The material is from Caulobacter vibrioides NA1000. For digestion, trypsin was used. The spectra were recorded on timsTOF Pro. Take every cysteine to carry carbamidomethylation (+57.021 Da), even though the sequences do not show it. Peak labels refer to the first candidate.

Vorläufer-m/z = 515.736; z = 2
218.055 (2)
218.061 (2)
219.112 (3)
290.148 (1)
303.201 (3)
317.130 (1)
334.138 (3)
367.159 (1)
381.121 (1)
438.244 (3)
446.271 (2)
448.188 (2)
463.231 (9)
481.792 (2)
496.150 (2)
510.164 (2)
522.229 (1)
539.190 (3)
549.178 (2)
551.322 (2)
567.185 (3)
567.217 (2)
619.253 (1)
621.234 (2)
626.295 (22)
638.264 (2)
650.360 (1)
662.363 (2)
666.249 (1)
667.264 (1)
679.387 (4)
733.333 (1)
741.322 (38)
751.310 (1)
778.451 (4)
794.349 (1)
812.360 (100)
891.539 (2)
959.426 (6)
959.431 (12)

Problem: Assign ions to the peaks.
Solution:
303.201: y3
463.231: y4
626.295: y5
741.322: y6
812.360: y7
959.431: y8
219.112: b2
290.148: b3
794.349: y7-H2O
218.061: CG internal
334.138: FAD internal
381.121: YCG internal
496.150: DYCG internal
510.164: ADYC internal

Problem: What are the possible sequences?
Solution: AFADYCGVK
How sure: firm

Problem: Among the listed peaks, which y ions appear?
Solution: y3, y4, y5, y6, y7 and y8.

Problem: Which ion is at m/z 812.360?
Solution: mz=812.360; ion=y7; description=the last 7 residues (ADYCGVK), charge 1+